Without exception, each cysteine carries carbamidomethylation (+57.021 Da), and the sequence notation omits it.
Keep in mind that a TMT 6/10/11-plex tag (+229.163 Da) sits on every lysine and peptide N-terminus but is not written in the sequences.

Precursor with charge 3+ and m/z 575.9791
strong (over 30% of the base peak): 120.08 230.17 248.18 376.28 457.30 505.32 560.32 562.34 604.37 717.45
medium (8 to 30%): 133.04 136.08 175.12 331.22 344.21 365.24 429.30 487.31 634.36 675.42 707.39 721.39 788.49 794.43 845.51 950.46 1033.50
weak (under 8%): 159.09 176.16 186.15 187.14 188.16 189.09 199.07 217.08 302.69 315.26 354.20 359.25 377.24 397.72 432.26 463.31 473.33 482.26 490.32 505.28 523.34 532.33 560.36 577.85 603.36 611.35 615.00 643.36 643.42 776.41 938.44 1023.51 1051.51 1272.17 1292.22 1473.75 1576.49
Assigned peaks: 120.08 imm F, 133.04 imm C(cam), 189.09 internal-SE-28, 199.07 internal-SE-18, 217.08 internal-SE, 230.17 tag ion, 344.21 b1, 359.25 y1-17, 376.28 y1, 429.30 a2, 457.30 b2, 487.31 y2-18, 505.32 y2, 604.37 b3, 634.36 y3, 717.45 b4, 721.39 y4, 788.49 b5, 845.51 b6, 938.44 y6
Proposed peptide: NIFIAGCSEEK
P(correct): 0.99
Monoisotopic mass: 1724.9173 Da
Precursor mass error: -1.1 ppm
Explained intensity: 58%
Bonds covered: 10 of 10
Protein match: Granule associated Rac and RHOG effector protein 1 (GARRE1, O15063)
Residues: 567-577
Order not shown by the fragments: none

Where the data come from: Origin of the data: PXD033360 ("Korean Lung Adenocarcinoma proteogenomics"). Sample: Homo sapiens. Experimental condition: material: lung tissue; clinical group: never-smoker lung adenocarcinoma without EGFR or ALK alteration; extract: tryptic peptides, high-pH reversed-phase fraction, global proteome; fraction: 7. Peptides were produced with trypsin as the protease. MS/MS on Q Exactive, fragmentation by HCD.